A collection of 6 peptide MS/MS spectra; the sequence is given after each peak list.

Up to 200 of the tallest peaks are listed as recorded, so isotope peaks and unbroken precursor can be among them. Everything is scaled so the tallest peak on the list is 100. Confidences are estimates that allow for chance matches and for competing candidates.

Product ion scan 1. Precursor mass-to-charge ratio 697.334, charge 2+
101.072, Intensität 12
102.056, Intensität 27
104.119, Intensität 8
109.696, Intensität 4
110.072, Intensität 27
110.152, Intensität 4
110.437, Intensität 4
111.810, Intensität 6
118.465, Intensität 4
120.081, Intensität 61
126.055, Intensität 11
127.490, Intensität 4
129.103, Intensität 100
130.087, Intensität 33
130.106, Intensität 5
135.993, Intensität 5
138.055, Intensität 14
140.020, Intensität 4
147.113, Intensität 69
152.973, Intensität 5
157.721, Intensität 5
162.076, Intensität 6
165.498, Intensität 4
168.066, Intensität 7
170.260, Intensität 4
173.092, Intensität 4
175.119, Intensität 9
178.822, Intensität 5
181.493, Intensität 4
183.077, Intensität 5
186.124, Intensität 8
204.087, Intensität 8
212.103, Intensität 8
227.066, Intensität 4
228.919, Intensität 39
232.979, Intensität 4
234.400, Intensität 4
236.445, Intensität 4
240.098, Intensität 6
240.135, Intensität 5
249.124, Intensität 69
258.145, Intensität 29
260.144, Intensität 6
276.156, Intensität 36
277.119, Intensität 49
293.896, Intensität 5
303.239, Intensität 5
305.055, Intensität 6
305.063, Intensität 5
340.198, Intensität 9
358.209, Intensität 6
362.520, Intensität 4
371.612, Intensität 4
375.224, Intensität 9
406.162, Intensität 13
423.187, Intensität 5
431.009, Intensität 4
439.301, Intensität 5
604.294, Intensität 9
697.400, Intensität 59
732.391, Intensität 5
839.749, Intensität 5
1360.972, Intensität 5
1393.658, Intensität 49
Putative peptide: FEEQQKNDVEK
Confidence in the match: 99%
Alternative assignments: -
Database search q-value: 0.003
Protein match: Zinc finger CCHC domain-containing protein 8 (Zcchc8, Q9CYA6)
Residues: 126-136
Annotation: 101.072 Q immonium, 102.056 E immonium, 120.081 F immonium, 129.103 y1-H2O, 130.087 y1-NH3, 130.106 y1-H2O isotope, 147.113 y1, 249.124 a2, 258.145 y2-H2O, 276.156 y2, 277.119 b2, 375.224 y3, 406.162 b3, 604.294 y5, 732.391 y6, 1393.658 parent

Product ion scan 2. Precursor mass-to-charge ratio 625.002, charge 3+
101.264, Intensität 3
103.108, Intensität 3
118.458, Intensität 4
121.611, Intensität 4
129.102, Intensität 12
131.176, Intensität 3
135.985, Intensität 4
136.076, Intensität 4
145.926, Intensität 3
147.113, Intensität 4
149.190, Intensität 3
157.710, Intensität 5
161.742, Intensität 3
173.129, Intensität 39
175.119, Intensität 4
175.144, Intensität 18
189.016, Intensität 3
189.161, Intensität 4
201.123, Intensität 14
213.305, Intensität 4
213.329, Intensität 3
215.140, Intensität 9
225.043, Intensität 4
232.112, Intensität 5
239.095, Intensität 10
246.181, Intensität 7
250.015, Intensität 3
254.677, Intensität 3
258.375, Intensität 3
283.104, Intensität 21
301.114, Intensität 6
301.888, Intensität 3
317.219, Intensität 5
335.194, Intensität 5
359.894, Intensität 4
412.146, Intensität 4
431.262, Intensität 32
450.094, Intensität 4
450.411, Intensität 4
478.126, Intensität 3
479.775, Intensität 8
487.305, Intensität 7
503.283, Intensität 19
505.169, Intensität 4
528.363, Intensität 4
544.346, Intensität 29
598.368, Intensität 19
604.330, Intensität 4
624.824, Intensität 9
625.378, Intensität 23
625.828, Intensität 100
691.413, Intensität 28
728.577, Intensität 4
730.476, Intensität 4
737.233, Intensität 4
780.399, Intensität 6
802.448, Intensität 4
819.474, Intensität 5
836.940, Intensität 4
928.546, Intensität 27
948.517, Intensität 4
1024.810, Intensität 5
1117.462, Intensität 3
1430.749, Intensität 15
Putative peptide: ISLESSQAEPVKTPASTK
Confidence in the match: 90%
Alternative assignments: -
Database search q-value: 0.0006
Protein match: Proliferation marker protein Ki-67 (Mki67, E9PVX6)
Residues: 1231-1248
Annotation: 129.102 y1-H2O, 147.113 y1, 173.129 a2, 201.123 b2, 335.194 y3, 503.283 y5, 604.330 y6, 780.399 y15++, 836.940 y16++, 928.546 y9, 1430.749 y14

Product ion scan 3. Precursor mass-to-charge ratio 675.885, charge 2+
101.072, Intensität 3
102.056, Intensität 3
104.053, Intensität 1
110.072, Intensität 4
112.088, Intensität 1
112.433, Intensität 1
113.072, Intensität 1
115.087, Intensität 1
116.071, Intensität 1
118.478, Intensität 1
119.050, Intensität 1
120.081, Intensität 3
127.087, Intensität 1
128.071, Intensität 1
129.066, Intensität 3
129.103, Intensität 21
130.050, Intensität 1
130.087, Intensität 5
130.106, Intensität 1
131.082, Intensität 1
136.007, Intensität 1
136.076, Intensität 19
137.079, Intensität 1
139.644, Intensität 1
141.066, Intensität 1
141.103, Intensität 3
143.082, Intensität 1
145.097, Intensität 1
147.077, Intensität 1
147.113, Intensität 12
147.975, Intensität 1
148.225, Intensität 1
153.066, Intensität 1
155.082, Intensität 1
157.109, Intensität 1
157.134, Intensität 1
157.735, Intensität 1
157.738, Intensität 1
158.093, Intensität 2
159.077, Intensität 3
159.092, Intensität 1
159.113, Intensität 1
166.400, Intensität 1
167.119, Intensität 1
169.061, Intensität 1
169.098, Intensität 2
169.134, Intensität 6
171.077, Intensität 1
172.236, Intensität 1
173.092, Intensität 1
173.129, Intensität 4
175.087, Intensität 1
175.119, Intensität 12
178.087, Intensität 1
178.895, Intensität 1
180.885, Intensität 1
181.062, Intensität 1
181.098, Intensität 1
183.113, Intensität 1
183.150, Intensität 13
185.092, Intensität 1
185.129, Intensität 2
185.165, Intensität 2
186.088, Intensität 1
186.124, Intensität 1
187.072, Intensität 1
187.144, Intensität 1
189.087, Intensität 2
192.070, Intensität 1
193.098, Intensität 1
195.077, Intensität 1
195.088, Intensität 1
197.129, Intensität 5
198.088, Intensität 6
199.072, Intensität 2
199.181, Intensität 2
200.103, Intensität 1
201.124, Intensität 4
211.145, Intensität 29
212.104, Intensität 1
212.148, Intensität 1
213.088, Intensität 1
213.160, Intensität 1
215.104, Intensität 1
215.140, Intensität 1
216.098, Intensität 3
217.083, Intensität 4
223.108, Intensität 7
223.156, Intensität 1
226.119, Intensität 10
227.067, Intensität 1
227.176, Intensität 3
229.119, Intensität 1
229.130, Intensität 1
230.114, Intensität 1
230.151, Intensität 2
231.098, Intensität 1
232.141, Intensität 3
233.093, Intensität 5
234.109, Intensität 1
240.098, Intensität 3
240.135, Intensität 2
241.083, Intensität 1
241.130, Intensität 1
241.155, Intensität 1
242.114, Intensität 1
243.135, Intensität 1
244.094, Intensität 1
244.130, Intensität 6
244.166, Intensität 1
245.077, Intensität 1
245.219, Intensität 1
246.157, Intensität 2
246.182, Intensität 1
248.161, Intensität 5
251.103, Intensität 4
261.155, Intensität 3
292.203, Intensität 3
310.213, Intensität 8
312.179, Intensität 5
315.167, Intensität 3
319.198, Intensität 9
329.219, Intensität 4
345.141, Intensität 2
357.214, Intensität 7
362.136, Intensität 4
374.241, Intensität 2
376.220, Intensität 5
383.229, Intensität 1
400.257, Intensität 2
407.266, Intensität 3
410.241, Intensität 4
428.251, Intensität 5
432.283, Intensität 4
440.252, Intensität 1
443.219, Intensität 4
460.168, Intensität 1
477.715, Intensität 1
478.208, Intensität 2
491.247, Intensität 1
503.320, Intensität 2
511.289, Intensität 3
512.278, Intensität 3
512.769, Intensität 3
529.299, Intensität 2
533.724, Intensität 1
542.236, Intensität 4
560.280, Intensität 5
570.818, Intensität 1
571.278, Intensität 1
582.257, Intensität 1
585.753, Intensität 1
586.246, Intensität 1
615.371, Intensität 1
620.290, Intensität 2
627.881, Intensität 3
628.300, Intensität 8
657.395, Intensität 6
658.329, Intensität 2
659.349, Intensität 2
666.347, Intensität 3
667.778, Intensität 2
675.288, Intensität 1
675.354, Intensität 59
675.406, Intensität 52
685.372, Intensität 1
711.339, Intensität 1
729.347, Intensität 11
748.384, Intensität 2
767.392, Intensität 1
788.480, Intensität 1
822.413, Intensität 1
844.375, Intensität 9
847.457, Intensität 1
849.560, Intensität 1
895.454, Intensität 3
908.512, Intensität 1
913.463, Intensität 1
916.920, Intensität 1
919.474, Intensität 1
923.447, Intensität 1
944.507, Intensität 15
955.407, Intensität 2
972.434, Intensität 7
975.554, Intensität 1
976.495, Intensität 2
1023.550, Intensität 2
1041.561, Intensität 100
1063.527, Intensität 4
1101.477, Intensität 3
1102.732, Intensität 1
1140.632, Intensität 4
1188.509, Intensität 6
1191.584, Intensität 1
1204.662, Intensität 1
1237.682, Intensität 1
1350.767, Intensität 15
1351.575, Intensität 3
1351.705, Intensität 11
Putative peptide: LPVPPVKEDTQK
Confidence in the match: 95%
Alternative assignments: -
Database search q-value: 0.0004
Protein match: MKI67 FHA domain-interacting nucleolar phosphoprotein (Nifk, Q91VE6)
Residues: 287-298
Annotation: 101.072 Q immonium, 102.056 E immonium, 129.103 y1-H2O, 130.087 y1-NH3, 130.106 y1-H2O isotope, 147.113 y1, 183.150 a2, 211.145 b2, 212.148 b2 isotope, 292.203 b3-H2O, 310.213 b3, 345.141 internal DTQ, 357.214 internal VKE, 376.220 y3, 407.266 b4, 491.247 y4, 512.278 y9-H2O++, 512.769 y9-NH3++, 570.818 y10++, 620.290 y5, 666.347 internal PPVKED, 748.384 y6, 847.457 y7, 944.507 y8, 975.554 b9, 1023.550 y9-H2O, 1041.561 y9, 1140.632 y10, 1204.662 b11, 1237.682 y11, 1350.767 parent

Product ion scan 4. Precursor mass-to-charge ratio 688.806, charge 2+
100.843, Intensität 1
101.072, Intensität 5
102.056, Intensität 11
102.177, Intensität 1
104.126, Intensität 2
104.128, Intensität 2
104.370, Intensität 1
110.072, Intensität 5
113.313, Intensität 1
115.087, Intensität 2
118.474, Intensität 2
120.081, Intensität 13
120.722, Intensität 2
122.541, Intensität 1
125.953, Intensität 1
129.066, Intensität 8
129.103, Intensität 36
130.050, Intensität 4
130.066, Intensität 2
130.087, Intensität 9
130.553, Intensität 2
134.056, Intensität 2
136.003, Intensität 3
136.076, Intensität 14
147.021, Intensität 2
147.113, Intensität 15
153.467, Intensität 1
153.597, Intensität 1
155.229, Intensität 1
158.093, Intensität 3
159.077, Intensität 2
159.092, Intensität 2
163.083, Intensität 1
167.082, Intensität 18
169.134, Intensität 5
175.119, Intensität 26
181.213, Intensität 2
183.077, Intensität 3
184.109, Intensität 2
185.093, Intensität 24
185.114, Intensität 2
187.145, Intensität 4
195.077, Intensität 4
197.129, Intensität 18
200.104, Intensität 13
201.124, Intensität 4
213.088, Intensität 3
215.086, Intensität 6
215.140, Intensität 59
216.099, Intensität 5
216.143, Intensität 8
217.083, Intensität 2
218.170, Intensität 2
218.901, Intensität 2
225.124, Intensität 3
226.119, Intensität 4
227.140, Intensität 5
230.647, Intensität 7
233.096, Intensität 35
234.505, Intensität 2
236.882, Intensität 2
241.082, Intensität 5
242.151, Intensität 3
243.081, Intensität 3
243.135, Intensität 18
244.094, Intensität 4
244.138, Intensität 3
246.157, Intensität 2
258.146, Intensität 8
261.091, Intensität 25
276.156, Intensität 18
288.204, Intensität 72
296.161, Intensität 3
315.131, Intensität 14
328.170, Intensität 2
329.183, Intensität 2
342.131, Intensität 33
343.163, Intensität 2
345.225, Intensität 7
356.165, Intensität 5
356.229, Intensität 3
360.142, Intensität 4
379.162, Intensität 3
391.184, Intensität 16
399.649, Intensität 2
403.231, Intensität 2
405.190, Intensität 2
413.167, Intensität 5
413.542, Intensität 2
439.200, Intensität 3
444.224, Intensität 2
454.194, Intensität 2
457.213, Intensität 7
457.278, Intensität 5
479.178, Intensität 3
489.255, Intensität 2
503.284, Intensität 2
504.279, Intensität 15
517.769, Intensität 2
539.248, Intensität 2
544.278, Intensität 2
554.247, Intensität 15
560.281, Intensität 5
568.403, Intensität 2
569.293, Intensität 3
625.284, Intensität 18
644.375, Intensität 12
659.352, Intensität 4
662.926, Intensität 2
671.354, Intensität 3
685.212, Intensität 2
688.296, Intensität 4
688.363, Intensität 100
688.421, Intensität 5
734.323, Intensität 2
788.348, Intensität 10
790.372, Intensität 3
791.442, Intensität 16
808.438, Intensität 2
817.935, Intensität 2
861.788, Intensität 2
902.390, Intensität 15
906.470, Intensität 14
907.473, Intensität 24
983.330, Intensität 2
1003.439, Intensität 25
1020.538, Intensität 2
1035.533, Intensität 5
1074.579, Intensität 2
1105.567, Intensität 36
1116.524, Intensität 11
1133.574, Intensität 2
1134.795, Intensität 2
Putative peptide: EMLTNYAYDEK
Confidence in the match: 99%
Alternative assignments: -
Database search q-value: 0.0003
Protein match: TATA box-binding protein-associated factor RNA polymerase I subunit A (Taf1a, P97357)
Residues: 259-269
Annotation: 102.056 a1, 129.103 y1-H2O, 130.087 y1-NH3, 136.076 Y immonium, 147.113 y1, 233.096 a2, 243.081 b2-H2O, 258.146 y2-H2O, 261.091 b2, 276.156 y2, 329.183 internal LTN, 356.165 b3-H2O, 379.162 internal TNY, 391.184 y3, 457.213 b4-H2O, 479.178 internal AYDE, 554.247 y4, 625.284 y5, 734.323 b6-H2O, 788.348 y6, 902.390 y7, 1003.439 y8, 1116.524 y9

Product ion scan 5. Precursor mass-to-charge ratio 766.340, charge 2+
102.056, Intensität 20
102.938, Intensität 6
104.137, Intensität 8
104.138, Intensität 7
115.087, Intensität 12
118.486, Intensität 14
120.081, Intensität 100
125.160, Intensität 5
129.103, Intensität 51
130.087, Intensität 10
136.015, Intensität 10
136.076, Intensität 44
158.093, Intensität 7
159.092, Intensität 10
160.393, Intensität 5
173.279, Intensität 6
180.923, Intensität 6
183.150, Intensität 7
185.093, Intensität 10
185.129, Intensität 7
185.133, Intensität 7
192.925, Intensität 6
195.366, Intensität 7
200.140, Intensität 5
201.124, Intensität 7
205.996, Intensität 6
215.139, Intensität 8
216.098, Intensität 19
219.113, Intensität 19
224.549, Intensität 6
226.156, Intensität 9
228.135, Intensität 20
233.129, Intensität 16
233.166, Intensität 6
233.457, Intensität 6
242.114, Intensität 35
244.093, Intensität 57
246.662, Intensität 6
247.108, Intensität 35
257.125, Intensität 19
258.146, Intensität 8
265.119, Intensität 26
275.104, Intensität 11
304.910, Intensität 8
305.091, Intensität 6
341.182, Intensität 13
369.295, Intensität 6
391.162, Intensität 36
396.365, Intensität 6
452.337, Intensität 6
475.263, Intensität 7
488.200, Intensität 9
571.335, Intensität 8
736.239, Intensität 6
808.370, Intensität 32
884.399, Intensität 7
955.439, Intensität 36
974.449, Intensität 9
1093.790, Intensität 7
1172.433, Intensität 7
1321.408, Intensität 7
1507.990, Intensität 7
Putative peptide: NEFWFSDGSLSDK
Confidence in the match: 90%
Alternative assignments: -
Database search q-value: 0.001
Protein match: Signal-induced proliferation-associated 1-like protein 2 (Sipa1l2, Q80TE4)
Residues: 1544-1556
Annotation: 102.056 E immonium, 120.081 F immonium, 129.103 y1-H2O, 130.087 y1-NH3, 159.092 W immonium, 216.098 a2, 244.093 b2, 258.146 internal GSL, 391.162 b3, 808.370 y8, 955.439 y9

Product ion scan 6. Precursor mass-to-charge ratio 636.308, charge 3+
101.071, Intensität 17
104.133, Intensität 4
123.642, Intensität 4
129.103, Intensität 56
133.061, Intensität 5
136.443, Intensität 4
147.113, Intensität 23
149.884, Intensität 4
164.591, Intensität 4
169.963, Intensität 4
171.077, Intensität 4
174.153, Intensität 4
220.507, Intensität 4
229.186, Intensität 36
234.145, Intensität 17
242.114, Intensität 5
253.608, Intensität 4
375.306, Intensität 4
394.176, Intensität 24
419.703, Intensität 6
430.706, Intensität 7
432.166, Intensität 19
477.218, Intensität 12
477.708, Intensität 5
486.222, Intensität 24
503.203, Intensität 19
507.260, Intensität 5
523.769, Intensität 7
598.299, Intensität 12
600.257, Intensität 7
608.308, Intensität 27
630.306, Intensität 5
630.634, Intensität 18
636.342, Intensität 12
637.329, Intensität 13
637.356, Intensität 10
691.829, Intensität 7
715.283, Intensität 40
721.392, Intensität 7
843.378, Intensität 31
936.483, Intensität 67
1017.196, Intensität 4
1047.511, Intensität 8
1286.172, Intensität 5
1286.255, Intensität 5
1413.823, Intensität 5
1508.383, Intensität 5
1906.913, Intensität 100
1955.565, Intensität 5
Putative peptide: DC[Carbamidomethyl]RAPDKQGGTLTLC[Carbamidomethyl]SK
Confidence in the match: 99%
Alternative assignments: -
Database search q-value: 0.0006
Protein match: human endogenous retrovirus K endopeptidase (gag, Q61213)
Residues: 472-488
Annotation: 101.071 Q immonium, 129.103 y1-H2O, 147.113 y1, 234.145 y2, 394.176 y3, 432.166 b3, 477.218 b8-H2O++, 477.708 b8-NH3++, 486.222 b8++, 503.203 b4, 507.260 y4, 523.769 y10-H2O++, 600.257 b5, 608.308 y5, 630.306 parent-H2O+++, 630.634 parent-NH3+++, 691.829 b13-H2O++, 715.283 b6, 721.392 y6, 843.378 b7, 936.483 y9, 1047.511 y10-NH3, 1906.913 parent

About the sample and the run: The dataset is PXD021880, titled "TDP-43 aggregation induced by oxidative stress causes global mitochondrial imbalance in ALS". Sample from Mus musculus. Tryptic digests of cells analysed on EASY-nLC 1000 coupled to Q Exactive HF, positive nanoESI, data-dependent top-20 HCD, MS1 120000 resolution, m/z 300-1800; searched with MaxQuant/Andromeda. Proteins were proteolysed with trypsin. Recorded on Q Exactive HF. Charge deconvolution was applied to those fragments whose charge was readable.